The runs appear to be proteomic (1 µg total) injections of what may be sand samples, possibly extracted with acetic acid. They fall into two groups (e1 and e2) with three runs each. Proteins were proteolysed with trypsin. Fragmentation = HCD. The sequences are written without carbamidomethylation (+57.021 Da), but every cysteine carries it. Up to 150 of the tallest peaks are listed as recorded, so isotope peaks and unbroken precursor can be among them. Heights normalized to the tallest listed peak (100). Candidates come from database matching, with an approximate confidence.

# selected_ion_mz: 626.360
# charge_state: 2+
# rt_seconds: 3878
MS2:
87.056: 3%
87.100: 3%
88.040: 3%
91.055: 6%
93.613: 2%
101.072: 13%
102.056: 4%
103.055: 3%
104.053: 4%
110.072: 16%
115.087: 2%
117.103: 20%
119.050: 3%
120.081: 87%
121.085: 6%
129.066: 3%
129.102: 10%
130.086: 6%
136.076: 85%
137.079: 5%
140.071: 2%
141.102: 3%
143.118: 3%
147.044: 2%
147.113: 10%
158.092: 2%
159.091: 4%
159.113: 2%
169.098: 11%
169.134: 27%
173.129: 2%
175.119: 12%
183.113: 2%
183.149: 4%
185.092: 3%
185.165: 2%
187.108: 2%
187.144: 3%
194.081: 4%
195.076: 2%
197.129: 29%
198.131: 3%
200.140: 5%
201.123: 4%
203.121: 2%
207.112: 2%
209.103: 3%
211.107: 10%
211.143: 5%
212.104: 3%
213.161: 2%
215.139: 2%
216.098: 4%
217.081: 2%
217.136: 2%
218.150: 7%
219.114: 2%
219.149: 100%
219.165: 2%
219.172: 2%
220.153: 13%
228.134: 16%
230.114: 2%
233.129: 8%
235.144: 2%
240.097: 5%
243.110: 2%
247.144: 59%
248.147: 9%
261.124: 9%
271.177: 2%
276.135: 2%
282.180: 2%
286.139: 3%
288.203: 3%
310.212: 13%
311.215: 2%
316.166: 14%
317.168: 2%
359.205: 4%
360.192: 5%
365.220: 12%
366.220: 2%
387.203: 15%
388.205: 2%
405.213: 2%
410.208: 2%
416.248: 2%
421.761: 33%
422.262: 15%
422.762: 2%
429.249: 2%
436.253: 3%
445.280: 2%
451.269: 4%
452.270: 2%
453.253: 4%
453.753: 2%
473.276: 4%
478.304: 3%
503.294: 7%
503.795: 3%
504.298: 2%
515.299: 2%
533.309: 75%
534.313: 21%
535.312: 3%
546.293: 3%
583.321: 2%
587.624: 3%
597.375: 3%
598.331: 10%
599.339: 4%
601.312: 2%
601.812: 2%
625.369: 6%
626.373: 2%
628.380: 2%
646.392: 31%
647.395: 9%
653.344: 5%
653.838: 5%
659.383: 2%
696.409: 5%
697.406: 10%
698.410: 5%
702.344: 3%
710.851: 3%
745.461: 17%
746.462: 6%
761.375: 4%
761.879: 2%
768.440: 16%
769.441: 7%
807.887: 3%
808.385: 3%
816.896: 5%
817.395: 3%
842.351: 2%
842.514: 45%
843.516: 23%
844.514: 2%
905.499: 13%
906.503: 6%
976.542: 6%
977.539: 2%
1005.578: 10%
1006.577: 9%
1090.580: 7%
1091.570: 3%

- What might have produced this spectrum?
  FVYPVLPAFAK - 99%

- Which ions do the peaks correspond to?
  120.081 [imm F]; 121.085 [imm F 13C]; 129.102 [y1-H2O+]; 130.086 [y1-NH3+]; 136.076 [imm Y]; 137.079 [imm Y 13C]; 141.102 [internal-PA-CO]; 147.113 [y1+]; 169.098 [internal-PA]; 169.134 [internal-PV-CO]; 183.149 [internal-LP-CO]; 185.165 [internal-VL-CO]; 197.129 [internal-PV]; 198.131 [internal-PV 13C]; 200.140 [y2-H2O+]; 201.123 [y2-NH3+]; 211.143 [internal-LP]; 213.161 [internal-VL]; 218.150 [y2+]; 219.114 [internal-AF]; 219.149 [a2+]; 220.153 [a2+ 13C]; 233.129 [internal-YP-CO]; 247.144 [b2+]; 248.147 [b2+ 13C]; 261.124 [internal-YP]; 282.180 [internal-LPA]; 310.212 [internal-PVL]; 311.215 [internal-PVL 13C]; 316.166 [internal-PAF]; 317.168 [internal-PAF 13C]; 360.192 [internal-VYP]; 365.220 [y3+]; 366.220 [y3+ 13C]; 387.203 [internal-PAFA]; 388.205 [internal-PAFA 13C]; 410.208 [b3+]; 421.761 [y8++]; 422.262 [y8++ 13C]; 422.762 [y8++ 13C2]; 429.249 [internal-LPAF]; 436.253 [y4+]; 473.276 [internal-YPVL]; 478.304 [internal-PVLPA]; 503.294 [y9++]; 503.795 [y9++ 13C]; 504.298 [y9++ 13C2]; 533.309 [y5+]; 534.313 [y5+ 13C]; 535.312 [y5+ 13C2]; 625.369 [internal-PVLPAF]; 626.373 [internal-PVLPAF 13C]; 646.392 [y6+]; 647.395 [y6+ 13C]; 745.461 [y7+]; 746.462 [y7+ 13C]; 842.514 [y8+]; 843.516 [y8+ 13C]; 844.514 [y8+ 13C2]; 1005.578 [y9+]; 1006.577 [y9+ 13C]

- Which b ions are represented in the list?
  b2 and b3.